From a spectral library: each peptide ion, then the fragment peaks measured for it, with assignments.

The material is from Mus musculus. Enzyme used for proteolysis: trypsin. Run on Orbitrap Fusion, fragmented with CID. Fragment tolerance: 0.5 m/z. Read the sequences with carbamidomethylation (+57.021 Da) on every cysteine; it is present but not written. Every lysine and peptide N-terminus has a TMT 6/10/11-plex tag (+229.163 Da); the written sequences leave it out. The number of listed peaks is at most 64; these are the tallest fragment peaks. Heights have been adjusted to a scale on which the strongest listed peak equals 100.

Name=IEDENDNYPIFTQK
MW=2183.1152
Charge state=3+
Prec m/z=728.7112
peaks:
244.1=4
358.3=9
359.3=5
367.9=8
376.4=49 = y1
377.4=11 = y1 13C
441.3=7
442.3=4
459.4=8
472.7=14
473.3=12 = b6++
482.1=65 = y6++
487.4=4 = y2-NH3
504.5=47 = y2
505.4=13 = y2 13C
513.2=7
530.3=8 = b7++
554.6=4 = y7-H2O++
563.9=5
571.4=4
587.5=11 = b3
588.4=10
598.1=6
605.5=42 = y3
606.5=11 = y3 13C
612.1=63 = b8++
660.7=11 = b9++
689.0=5
698.4=7 = b4-H2O
706.1=6
706.8=4
707.5=13
708.7=5
714.7=5
717.1=27 = b10++
720.1=18
734.5=6
752.5=50 = y4
753.4=25 = y4 13C
769.5=5
790.7=19 = b11++ or y11-H2O++
807.2=11
831.5=5
832.4=5
841.4=14 = b12++
842.2=5
865.7=4 = y5
866.6=5
905.6=5
944.6=10 = y6-H2O
945.6=17 = b6
946.7=7 = b6 13C
962.7=78 = y6
963.6=50 = y6 13C
964.6=10
1059.6=29 = b7
1060.6=24 = b7 13C
1061.7=4
1205.6=5
1222.7=75 = b8
1223.7=100
1224.7=10
1433.0=5
1433.8=14
$$$$
How sure: 99%

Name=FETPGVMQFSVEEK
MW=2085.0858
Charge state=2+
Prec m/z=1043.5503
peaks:
376.3=8 = y1
377.4=7 = b1
478.4=4 = a2
505.4=11 = y2
506.4=24 = b2
562.6=3
563.4=8
576.1=3
579.5=8 = a3
589.6=3
606.6=7
607.5=37 = b3
616.4=3 = y3-H2O
634.5=8 = y3
733.5=8 = y4
740.4=6 = y11++
761.5=10 = b5
815.9=3
820.0=3
820.7=17 = y5
832.7=5 = a6
860.5=24 = b6
942.8=3
964.8=5
965.9=5
967.7=11 = y6
991.7=11 = b7
1000.7=6
1012.3=6
1016.5=4
1019.6=3
1020.9=6
1021.6=27
1025.7=13
1034.6=19 = prec-H2O++
1078.6=7 = y7-NH3
1095.7=14 = y7
1104.5=4
1119.7=11 = b8
1120.4=3
1226.8=46 = y8
1237.7=3
1266.7=9 = b9
1325.7=9 = y9
1353.8=6 = b10
1382.8=7 = y10
1434.9=7 = b11-H2O
1452.8=7 = b11
1461.9=3 = y11-H2O
1478.9=3
1479.9=100 = y11
1480.9=11 = y11 13C
1536.8=4
1563.2=4
1580.9=26 = y12
1581.9=12 = b12
1693.1=3
1710.0=10 = y13
1710.9=15 = b13
1856.8=5
1929.1=6
1930.1=8
1931.0=10
1932.0=12
$$$$
How sure: 99%